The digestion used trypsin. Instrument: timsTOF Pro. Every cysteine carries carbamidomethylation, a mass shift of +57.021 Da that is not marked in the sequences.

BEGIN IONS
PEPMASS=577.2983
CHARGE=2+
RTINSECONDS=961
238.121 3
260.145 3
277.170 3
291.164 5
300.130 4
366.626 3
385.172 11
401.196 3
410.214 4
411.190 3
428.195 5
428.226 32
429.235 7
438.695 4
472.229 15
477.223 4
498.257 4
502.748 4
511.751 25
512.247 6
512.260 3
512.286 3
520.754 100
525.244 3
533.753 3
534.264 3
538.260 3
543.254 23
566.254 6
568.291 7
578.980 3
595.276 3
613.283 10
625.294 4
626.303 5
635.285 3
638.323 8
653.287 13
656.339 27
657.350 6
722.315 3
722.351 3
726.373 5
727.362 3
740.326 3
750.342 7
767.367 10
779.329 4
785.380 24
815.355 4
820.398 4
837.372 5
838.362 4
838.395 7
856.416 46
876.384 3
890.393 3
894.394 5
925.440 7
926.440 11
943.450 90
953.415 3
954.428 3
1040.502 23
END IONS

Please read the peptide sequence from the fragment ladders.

Precursor m/z 577.2983, charge 2+, neutral mass 1152.582 Da.

The y ions, taken from the C-terminus, build up from water plus a proton (19.018):
y? 291.164: +272.146 = unidentified residues
y? 428.226: +137.062 = H
y? 543.254: +115.028 = D
y? 656.339: +113.085 = L/I
y? 785.380: +129.041 = E
y? 856.416: +71.036 = A
y? 943.450: +87.034 = S
y? 1040.502: +97.052 = P
End of the y ladder to MH+: 113.09 = L/I

b-ion series, N-terminus onward, starting at 1.007 (a proton):
b? 498.257: +497.250 = unidentified residues
b? 726.373: +228.116 = tentatively D + L/I, or E + V, order unknown

Combined: LPSAELDH[gap 272.146]. These steps give only the mass of each gap. Leu and Ile weigh the same, so both are written L.

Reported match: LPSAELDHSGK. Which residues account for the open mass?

272.146: SGK, 272.148 by calculation
Peptide mass: 1152.578 Da (calculated).

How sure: 0.99
Fragment matches:
291.164	y3
385.172	int. PSAE
410.214	y4-H2O
428.226	y4
472.229	y9²⁺
498.257	b5
511.751	y10-H2O²⁺
512.247	y10-NH3²⁺
520.754	y10²⁺
525.244	y5-H2O
543.254	y5
568.291	precursor-H2O²⁺
613.283	int. PSAELD
638.323	y6-H2O
656.339	y6
726.373	b7
767.367	y7-H2O
785.380	y7
856.416	y8
925.440	y9-H2O
943.450	y9
1040.502	y10